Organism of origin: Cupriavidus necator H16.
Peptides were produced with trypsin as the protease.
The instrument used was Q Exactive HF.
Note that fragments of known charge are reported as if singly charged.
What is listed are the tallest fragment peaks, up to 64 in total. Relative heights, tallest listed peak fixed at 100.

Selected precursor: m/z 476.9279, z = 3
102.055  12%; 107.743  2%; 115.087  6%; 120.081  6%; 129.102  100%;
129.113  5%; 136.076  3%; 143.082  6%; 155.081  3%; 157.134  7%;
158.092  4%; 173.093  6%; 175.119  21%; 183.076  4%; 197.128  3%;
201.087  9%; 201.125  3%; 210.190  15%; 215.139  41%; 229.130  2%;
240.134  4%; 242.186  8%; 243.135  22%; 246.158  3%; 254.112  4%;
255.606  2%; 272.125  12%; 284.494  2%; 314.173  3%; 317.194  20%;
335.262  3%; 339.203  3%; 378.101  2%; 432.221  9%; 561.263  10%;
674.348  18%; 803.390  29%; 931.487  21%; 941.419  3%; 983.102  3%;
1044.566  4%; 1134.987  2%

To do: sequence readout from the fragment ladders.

For the precursor at m/z 476.9279 in charge state 3+, the neutral mass is 1427.762 Da.

y ions, from the C-terminus, starting at water plus a proton (19.018):
y1 175.119: +156.101 = R
y2 246.158: +71.039 = A
y3 317.194: +71.036 = A
y4 432.221: +115.027 = D
y5 561.263: +129.042 = E
y6 674.348: +113.085 = L/I
y7 803.390: +129.042 = E
y8 931.487: +128.097 = K
y9 1044.566: +113.079 = L/I
The gap from the last y ion to the whole peptide (MH+) is 384.20, which corresponds to a gap of unknown composition

b ions in order from the N-terminus, measured from a proton (1.007):
b2 243.135: +242.128 = tentatively E + L/I, or K + N, order unknown
b3 314.173: +71.038 = A

Given the precursor mass, the b ion at 314.173 and the y ion at 1044.566 break bonds that are 71.04 apart: A

What the steps support is [gap 242.128]AALKELEDAAR; they leave the rest open. L = Leu or Ile.

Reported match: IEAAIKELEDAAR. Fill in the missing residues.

Gap 242.128 -> IE (242.127)
Calculated mass 1427.762 Da; observed 1427.762 Da.

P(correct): 0.99
Assignments:
mz,ion
102.06,imm. E
115.09,int(AA-28)
129.11,imm. R
143.08,int(AA)
158.09,y(1)-17
173.09,int(EA-28)
175.12,y(1)
183.08,int(EA-18)
201.09,int(EA)
215.14,a(2)
229.13,y(2)-17
242.19,int(IK)
243.14,b(2)
246.16,y(2)
254.11,int(EAA-18)
272.13,int(EAA)
314.17,b(3)
317.19,y(3)
432.22,y(4)
561.26,y(5)
674.35,y(6)
803.39,y(7)
931.49,y(8)
1044.57,y(9)